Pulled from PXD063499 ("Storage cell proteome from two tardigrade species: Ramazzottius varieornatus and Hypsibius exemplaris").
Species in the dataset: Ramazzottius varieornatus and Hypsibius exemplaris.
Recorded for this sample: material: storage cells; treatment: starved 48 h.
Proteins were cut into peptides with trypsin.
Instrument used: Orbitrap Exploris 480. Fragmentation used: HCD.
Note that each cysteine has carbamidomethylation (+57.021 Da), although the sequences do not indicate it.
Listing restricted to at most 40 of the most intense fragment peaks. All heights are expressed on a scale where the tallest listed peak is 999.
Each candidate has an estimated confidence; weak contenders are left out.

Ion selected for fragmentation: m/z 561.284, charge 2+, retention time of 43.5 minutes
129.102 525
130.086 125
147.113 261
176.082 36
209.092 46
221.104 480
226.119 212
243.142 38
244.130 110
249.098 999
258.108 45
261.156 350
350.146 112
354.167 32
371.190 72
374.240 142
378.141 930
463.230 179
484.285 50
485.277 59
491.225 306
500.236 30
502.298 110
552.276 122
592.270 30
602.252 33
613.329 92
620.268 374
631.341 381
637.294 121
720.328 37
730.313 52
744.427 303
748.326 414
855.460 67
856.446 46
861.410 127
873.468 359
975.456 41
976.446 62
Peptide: (-17.03)-QHEIEQLNK, 99%
Modifications: cyclisation to pyroglutamate on the N-terminus
Molecular formula: C48H76N14O17
Calculated monoisotopic mass: 1120.5513 Da
Matched intensity: 94%
Backbone bonds with an ion: 7 of 8
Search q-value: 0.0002
Source protein: CAHS16 (RvY_18645-1, A0A1D1W6J1)
Protein's organism: Ramazzottius varieornatus
Residues the ladder does not order: Q1-H2
Peak annotations: 147.11 is y1 | 261.16 is y2 | 374.24 is y3 | 502.30 is y4 | 631.34 is y5 | 744.43 is y6 | 873.47 is y7 | 249.10 is b2 | 378.14 is b3 | 491.23 is b4 | 620.27 is b5 | 748.33 is b6 | 861.41 is b7 | 975.46 is b8 | 129.10 is y1-18 | 130.09 is y1-17 | 244.13 is y2-17 | 484.29 is y4-18 | 485.28 is y4-17 | 243.14 is y4-17(2+) | 613.33 is y5-18 | 855.46 is y7-18 | 856.45 is y7-17 | 602.25 is b5-18 | 730.31 is b6-18 | 221.10 is a2 | 350.15 is a3 | 463.23 is a4 | 592.27 is a5 | 720.33 is a6 | 552.28 is parent-18(2+) | 258.11 is internal EQ | 371.19 is internal IEQ | 500.24 is internal EIEQ